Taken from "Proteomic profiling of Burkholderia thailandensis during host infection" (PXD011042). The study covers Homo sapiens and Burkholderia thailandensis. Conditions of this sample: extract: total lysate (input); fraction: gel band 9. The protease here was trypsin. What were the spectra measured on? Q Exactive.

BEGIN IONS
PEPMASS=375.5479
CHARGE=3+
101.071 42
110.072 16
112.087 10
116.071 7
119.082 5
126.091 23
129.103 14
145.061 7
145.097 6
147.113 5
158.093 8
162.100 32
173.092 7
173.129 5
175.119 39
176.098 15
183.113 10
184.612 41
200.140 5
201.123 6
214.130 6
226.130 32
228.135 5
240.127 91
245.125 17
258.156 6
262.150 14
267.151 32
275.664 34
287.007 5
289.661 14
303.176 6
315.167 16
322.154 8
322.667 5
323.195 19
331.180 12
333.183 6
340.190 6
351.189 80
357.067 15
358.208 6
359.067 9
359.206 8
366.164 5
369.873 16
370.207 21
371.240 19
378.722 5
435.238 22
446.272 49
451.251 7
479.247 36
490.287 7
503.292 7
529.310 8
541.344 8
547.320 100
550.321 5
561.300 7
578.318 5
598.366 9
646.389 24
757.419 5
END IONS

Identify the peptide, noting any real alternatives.
RGHQVTALSR
Confidence: very strong, 99%

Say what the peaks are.
175.119 (y_1) | 262.150 (y_2) | 446.272 (y_4) | 547.320 (y_5) | 646.389 (y_6) | 214.130 (b_2) | 351.189 (b_3) | 176.098 (b_3++) | 479.247 (b_4) | 240.127 (b_4++) | 578.318 (b_5) | 289.661 (b_5++) | 158.093 (y_1-NH3) | 245.125 (y_2-NH3) | 358.208 (y_3-NH3) | 529.310 (y_5-H2O) | 757.419 (y_7-NH3) | 378.722 (y_7-H2O++) | 331.180 (b_6-H2O++) | 323.195 (a_3) | 451.251 (a_4) | 550.321 (a_5) | 369.873 (precursor-NH3+++) | 145.097 (int(TA-CO)) | 173.092 (int(TA)) | 173.129 (int(VT-CO)) | 183.113 (int(VT-H2O)) | 200.140 (int(QV-CO)) | 201.123 (int(VT)) | 228.135 (int(QV)) | 101.071 (imm. Q) | 110.072 (imm. H) | 112.087 (imm. R-NH3) | 370.207 (precursor-NH3+++ iso1)

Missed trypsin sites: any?
1 altogether: after R1.

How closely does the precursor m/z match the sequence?
Since the calculated m/z is 375.5476, the error works out to +0.7 ppm.

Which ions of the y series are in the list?
y1, y2, y4, y5 and y6.